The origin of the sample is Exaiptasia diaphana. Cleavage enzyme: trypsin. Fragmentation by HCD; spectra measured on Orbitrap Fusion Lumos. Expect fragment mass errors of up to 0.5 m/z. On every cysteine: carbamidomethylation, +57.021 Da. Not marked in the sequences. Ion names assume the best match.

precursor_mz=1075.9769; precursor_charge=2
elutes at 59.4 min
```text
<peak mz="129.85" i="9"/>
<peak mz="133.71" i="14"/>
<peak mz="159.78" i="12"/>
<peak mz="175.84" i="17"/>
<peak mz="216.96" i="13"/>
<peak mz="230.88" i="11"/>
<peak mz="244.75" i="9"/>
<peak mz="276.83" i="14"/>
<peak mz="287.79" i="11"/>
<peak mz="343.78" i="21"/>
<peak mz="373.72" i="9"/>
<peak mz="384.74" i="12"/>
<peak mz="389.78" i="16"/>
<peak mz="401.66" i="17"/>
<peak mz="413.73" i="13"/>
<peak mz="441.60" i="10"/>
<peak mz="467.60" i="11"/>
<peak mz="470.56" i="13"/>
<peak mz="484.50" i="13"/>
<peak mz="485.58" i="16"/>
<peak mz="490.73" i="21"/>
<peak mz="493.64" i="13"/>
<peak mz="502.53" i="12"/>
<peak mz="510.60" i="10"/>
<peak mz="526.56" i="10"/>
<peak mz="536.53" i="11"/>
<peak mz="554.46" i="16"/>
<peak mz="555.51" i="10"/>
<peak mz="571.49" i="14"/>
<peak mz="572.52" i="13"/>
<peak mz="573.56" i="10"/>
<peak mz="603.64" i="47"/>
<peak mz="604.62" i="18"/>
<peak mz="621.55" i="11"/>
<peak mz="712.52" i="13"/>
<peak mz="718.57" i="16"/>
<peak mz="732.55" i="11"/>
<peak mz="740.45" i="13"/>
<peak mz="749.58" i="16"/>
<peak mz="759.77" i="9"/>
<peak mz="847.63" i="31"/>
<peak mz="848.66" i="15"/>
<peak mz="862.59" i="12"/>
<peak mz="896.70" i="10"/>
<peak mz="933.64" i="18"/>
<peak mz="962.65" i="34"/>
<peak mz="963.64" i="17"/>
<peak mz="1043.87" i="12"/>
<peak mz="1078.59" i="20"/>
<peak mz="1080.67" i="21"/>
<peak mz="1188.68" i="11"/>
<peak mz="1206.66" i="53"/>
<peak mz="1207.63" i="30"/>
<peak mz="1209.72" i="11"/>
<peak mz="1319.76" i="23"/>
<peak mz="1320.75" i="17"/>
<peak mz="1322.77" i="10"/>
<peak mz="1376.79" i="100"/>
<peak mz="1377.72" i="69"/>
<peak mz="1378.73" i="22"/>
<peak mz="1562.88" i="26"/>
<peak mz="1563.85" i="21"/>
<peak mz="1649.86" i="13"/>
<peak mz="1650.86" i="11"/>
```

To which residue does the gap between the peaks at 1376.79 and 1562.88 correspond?
The two peaks differ by 186.09; this matches tryptophan (W), residue mass 186.08.

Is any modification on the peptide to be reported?
No.

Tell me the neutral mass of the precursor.
Mass (neutral) 2149.939 Da, computed as (m/z − 1.00728) × 2.

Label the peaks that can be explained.
- 571.49: b7-H2O
- 603.64: y5
- 604.62: y5 13C
- 718.57: y6
- 847.63: y7
- 848.66: y7 13C
- 962.65: y8
- 963.64: y8 13C
- 1188.68: y10-H2O
- 1206.66: y10
- 1207.63: y10 13C
- 1319.76: y11
- 1320.75: y11 13C
- 1376.79: y12
- 1377.72: y12 13C
- 1562.88: y13
- 1563.85: y13 13C
- 1649.86: y14
- 1650.86: y14 13C

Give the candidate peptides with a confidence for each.
GGDGNTSWGLEDDEDLTLTR [firm, 99%]